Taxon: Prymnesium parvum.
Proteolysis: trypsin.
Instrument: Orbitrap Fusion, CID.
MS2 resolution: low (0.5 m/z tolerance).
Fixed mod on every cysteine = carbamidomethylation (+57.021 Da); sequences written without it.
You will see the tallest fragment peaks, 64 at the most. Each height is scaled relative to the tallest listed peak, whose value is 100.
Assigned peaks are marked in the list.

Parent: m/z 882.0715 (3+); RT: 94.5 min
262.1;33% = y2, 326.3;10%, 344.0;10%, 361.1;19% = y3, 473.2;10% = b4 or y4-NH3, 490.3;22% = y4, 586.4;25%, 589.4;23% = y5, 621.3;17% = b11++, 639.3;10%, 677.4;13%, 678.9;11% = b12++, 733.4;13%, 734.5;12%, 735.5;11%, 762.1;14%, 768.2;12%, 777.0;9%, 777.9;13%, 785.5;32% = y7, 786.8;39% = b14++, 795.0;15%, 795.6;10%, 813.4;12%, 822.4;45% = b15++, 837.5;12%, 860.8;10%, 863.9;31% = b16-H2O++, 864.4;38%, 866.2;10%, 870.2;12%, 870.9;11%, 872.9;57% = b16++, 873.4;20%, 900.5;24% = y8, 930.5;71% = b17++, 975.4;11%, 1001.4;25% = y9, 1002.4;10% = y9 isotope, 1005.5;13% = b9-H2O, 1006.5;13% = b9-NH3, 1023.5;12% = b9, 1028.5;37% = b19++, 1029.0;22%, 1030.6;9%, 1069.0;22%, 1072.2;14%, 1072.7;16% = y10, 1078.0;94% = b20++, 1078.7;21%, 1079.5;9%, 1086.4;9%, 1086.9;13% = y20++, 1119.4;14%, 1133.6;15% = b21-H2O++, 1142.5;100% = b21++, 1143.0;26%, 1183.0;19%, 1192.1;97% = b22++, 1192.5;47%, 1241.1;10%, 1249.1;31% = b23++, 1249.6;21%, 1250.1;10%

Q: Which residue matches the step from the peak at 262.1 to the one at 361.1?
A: The step is 99.0; valine (V) has residue mass 99.1 and matches it.

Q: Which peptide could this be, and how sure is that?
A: {"EM[Oxidation]PVHISNVAFDSEATDPVVEVNE": 0.99}

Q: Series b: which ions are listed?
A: b9, b11, b12, b14, b15, b16, b17, b19, b20, b21, b22 and b23.

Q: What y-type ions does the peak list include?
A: y2, y3, y4, y5, y7, y8, y9, y10 and y20.

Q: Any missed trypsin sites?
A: No, none.

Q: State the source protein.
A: KOW domain-containing protein (AB1Y20_008694, A0AB34IRV6), residues 95 to 118.